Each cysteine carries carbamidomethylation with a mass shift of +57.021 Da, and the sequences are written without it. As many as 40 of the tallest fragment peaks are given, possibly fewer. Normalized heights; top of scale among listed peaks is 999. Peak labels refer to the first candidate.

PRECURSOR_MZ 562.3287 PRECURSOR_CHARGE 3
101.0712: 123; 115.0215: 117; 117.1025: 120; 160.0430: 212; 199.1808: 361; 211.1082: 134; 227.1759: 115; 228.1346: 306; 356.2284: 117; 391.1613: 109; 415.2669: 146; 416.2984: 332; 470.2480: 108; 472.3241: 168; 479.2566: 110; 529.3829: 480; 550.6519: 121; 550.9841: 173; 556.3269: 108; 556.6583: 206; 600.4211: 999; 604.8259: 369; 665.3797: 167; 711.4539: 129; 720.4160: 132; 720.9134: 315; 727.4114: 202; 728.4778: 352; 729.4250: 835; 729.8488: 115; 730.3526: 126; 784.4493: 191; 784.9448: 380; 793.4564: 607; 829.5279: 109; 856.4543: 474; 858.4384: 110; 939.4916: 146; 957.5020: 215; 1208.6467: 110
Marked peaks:
y3 +LRK: 416.30
y4 +L: 529.38
y5 +A: 600.42
y6 +Q: 728.48
y7 +T: 829.53
y7^2: 415.27
y12^2: 729.43
y13^2 +Q: 793.46
b2 +VQ: 228.13
b6: 727.41
b7 +E: 856.45
b8 +T: 957.50
b8^2: 479.26
y6-NH3: 711.45
y6-NH3^2: 356.23
y12-H2O^2: 720.42
y12-NH3^2: 720.91
y13-H2O^2: 784.45
y13-NH3^2: 784.94
b2-NH3: 211.11
b8-H2O: 939.49
b8-H2O^2: 470.25
parent-H2O^3: 556.33
parent-NH3^3: 556.66
LL-CO internal: 199.18
LL internal: 227.18
imm(Q): 101.07
Best match: VQTRLEETQALLRK
Assignment confidence: 99%
Mods: none | Mass error: +0.7 ppm | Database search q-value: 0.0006 | Protein's organism: Homo sapiens | Measured neutral mass: 1683.964 Da | Order taken from the database: T3-E6, L12-K14

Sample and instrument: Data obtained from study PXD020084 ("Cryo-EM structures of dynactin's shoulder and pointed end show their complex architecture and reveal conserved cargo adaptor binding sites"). Sample: Homo sapiens. Conditions of this sample: run type: fraction series; material: purified dynactin complex from brain; treatment: BS3 crosslinking; dose: 1.5 mM BS3; time: 2 hours crosslinking at 4 °C; extract: strong cation exchange crosslink enrichment; fraction: SCX fractions 22-23. Cleaved with trypsin. What were the spectra measured on? Orbitrap Fusion Lumos.